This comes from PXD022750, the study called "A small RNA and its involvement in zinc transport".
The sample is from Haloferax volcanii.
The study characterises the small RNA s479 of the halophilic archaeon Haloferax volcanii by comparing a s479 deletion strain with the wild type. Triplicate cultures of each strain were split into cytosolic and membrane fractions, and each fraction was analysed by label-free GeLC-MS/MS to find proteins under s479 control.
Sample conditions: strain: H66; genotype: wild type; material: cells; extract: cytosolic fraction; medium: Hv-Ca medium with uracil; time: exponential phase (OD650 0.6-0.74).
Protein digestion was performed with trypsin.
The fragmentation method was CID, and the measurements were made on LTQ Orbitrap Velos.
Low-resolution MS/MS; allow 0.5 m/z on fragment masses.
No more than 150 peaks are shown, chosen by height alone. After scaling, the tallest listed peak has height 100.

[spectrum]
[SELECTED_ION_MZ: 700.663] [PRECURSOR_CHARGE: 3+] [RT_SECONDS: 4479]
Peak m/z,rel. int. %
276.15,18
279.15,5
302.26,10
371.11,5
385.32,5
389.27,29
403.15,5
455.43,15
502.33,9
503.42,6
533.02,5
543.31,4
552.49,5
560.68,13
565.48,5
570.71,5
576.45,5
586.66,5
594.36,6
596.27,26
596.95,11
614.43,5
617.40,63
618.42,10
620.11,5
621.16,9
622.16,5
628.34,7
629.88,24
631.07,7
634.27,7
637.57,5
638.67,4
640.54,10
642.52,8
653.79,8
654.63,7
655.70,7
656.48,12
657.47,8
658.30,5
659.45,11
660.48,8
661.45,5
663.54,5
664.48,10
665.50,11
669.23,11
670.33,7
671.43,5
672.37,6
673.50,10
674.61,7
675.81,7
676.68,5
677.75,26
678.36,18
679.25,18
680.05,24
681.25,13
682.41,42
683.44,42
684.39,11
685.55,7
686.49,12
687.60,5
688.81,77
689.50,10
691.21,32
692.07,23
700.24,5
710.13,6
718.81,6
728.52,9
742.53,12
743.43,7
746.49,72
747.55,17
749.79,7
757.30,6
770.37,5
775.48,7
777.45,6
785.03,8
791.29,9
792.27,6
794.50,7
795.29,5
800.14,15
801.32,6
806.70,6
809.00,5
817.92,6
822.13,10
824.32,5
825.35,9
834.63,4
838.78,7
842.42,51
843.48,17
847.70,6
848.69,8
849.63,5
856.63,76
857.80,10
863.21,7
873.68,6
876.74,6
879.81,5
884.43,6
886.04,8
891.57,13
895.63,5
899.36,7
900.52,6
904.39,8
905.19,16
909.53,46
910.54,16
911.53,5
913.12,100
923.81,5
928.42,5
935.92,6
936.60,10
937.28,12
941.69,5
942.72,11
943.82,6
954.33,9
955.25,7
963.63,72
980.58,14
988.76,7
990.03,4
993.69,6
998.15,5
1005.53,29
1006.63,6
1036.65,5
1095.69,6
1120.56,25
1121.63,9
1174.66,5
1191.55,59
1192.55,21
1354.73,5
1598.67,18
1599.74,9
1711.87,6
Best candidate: VGVENEDVYDAYEDLITR
Estimated probability: 0.99
Modified residues: none
Theoretical neutral mass: 2098.9695 Da
Bonds covered: 13 of 17
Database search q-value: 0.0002
Order not shown by the fragments: V1-E4, N5-E6
Assignments: y2 (276.15); y3 (389.27); y4 (502.33); y5 (617.40); y6 (746.49); y7 (909.53); y7^2 (455.43); y8 (980.58); y9 (1095.69); y10^2 (629.88); y11^2 (679.25); b4 (385.32); b6 (628.34); b8 (842.42); b9 (1005.53); b10 (1120.56); b10^2 (560.68); b11 (1191.55); b11^2 (596.27); b12 (1354.73); b12^2 (677.75); b13^2 (742.53); b14 (1598.67); b14^2 (800.14); b15 (1711.87); b15^2 (856.63); b16^2 (913.12); b17^2 (963.63); y7-H2O (891.57); b8-NH3 (825.35); y5 iso1 (618.42); y6 iso1 (747.55); b8 iso1 (843.48); y7 iso1 (910.54); b9 iso1 (1006.63); b10 iso1 (1121.63); b11 iso1 (1192.55); b14 iso1 (1599.74)